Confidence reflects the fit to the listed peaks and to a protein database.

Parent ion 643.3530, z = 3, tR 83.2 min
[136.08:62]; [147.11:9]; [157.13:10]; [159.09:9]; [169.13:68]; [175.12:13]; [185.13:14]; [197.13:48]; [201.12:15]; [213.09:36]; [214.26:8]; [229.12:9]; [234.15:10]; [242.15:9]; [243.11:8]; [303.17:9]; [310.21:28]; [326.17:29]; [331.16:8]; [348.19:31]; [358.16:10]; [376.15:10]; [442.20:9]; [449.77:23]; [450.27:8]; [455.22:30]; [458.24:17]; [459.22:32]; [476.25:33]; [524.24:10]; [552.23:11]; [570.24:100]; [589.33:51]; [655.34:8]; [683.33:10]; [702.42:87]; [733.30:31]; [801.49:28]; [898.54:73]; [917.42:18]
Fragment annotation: 136.08 = imm Y, 147.11 = y1, 157.13 = a2, 169.13 = internal PV-CO, 185.13 = b2, 197.13 = internal PV, 201.12 = internal DL-CO, 213.09 = internal PD, 229.12 = internal DL, 234.15 = y2, 242.15 = internal IQ, 243.11 = internal QN, 310.21 = internal IPV, 326.17 = internal PDL, 331.16 = y3-NH3, 348.19 = b3, 358.16 = internal DLE, 376.15 = internal YPD, 449.77 = y8^2+, 455.22 = internal PDLE, 458.24 = y4-H2O, 459.22 = y4-NH3, 476.25 = y4, 570.24 = internal PDLED, 589.33 = y5, 683.33 = internal PDLEDI, 702.42 = y6, 801.49 = y7, 898.54 = y8, 917.42 = b8
Possible sequences:
1. LAYPDLEDIPVLIQNSK, probability 99%
Mods: none
Calculated mass: 1927.0302 Da
Error: +3.6 ppm
Intensity explained: 89%
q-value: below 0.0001
Species: Dreissena polymorpha
Precursor neutral mass: 1927.037 Da
Stretches of unproven order: L1-A2, P4-D8, Q14-N15

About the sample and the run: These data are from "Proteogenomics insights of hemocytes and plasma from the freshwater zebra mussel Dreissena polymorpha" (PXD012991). Sample source (organism): Dreissena polymorpha. The protease used was trypsin. The peptides were measured on Q Exactive.